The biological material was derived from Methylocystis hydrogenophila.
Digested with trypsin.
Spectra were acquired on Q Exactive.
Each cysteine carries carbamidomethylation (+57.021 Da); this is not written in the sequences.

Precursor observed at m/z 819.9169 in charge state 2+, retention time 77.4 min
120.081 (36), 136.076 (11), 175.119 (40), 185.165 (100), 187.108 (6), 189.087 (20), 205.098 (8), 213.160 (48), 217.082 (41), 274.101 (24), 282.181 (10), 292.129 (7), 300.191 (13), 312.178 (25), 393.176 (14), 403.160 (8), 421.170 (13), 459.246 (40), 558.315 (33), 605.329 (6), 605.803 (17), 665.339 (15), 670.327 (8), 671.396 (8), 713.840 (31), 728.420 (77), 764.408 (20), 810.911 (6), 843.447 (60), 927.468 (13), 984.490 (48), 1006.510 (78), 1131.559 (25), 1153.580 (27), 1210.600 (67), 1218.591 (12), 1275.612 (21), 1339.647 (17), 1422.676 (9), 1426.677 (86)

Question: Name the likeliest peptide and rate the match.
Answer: LVSEGFYDGIVFHR, secure

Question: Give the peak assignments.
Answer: y1 (175.119), y2 (312.178), y3 (459.246), y4 (558.315), y5 (671.396), y6 (728.420), y7 (843.447), y8 (1006.510), y9 (1153.580), y10 (1210.600), y10 2+ (605.803), y11 (1339.647), y11 2+ (670.327), y12 (1426.677), y12 2+ (713.840), b2 (213.160), b3 (300.191), b3-H2O (282.181), a2 (185.165), p-H2O 2+ (810.911), int VS (187.108), int SE-CO (189.087), int GF (205.098), int SE (217.082), int SEGF (421.170), immonium F (120.081), immonium Y (136.076)

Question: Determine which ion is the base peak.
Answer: The peak at m/z 185.165 is the ion a2, which here means the first 2 residues (LV), charge 1+, minus CO.